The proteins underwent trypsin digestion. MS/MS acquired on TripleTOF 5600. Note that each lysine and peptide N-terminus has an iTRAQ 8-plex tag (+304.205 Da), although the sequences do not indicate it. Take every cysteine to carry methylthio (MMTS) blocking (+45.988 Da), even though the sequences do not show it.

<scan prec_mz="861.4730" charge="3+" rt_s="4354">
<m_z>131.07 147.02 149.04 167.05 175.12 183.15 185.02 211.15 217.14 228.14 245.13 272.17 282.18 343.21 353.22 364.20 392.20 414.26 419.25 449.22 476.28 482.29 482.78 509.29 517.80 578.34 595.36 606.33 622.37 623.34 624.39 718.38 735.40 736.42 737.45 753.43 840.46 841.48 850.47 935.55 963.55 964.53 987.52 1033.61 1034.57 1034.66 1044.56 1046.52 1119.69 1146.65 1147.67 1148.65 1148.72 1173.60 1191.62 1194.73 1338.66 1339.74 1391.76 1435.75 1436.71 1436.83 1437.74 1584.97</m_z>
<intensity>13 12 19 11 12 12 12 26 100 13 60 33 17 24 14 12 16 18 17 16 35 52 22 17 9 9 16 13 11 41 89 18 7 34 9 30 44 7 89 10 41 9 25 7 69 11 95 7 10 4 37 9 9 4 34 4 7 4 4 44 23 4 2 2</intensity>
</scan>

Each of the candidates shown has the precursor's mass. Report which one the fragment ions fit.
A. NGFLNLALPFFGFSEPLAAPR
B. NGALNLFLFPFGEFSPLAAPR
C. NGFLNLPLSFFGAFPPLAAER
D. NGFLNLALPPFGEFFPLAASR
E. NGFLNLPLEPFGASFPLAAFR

Option A.

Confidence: 0.99
Identified fragments: y1+ (175.12) | y2+ (272.17) | y3+ (343.21) | y6+ (624.39) | y7+ (753.43) | y8+ (840.46) | y9+ (987.52) | y10+ (1044.56) | y11+ (1191.62) | y12+ (1338.66) | y13+ (1435.75) | y13++ (718.38) | b1+ (419.25) | b2+ (476.28) | b3+ (623.34) | b4+ (736.42) | b5+ (850.47) | b6+ (963.55) | b7+ (1034.57) | b8+ (1147.67) | y7-H2O+ (735.40) | y11-H2O+ (1173.60) | b3-NH3+ (606.33) | a3+ (595.36) | a8+ (1119.69) | internal LP-CO (183.15) | internal LP (211.15) | internal LN (228.14) | internal PLAA (353.22) | internal PFF (392.20) | internal PFFG (449.22)